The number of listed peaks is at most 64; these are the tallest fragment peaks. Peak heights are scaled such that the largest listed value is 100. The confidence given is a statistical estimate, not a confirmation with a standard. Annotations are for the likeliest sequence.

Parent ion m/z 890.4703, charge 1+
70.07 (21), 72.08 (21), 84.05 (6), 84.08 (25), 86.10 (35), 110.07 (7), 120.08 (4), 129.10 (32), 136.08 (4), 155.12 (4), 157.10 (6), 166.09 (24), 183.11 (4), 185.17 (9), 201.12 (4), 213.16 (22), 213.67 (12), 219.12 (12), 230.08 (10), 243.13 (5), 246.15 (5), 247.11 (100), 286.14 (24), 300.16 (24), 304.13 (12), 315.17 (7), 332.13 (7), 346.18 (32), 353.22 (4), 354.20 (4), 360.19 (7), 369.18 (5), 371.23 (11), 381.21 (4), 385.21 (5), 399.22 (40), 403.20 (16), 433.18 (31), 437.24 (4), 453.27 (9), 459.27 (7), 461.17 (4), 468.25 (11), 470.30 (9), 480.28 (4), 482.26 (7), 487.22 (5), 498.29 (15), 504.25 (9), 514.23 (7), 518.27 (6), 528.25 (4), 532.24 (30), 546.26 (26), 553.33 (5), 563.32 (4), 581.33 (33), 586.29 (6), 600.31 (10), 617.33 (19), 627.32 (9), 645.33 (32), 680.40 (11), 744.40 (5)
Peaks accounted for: 246.15 = y3; 247.11 = b2; 346.18 = b3; 403.20 = b4; 532.24 = b5; 645.33 = b6; 744.40 = b7; 183.11 = b2-64; 468.25 = b5-64; 514.23 = b5-18; 581.33 = b6-64; 627.32 = b6-18; 680.40 = b7-64; 219.12 = a2; 504.25 = a5; 617.33 = a6; 286.14 = int. VGE; 300.16 = int. GEL; 304.13 = int. M(+15.99)VG; 399.22 = int. VGEL; 433.18 = int. M(+15.99)VGE; 72.08 = immonium V; 84.05 = immonium E-18; 86.10 = immonium L/I
Match: VM(+15.99)VGELVGA (prob. 99%)
Chemical formula: C38H67N9O13S; Monoisotopic mass: 889.4579 Da; Precursor error: +5.7 ppm; Share of listed intensity explained: 59%; Backbone bonds with an ion: 6 of 8; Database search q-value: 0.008; Source protein: Nucleolar protein 58 (NOP58, Q9Y2X3); Protein positions: 288-296; Observed mass: 889.463 Da; Order not fixed by the main ion series: V1-M2, G8-A9

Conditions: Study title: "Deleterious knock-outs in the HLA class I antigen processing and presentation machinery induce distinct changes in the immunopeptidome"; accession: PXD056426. Organism of origin: Homo sapiens. No protease step here; the peptides were measured undigested. The instrument was Q Exactive HF, and the fragmentation method was HCD.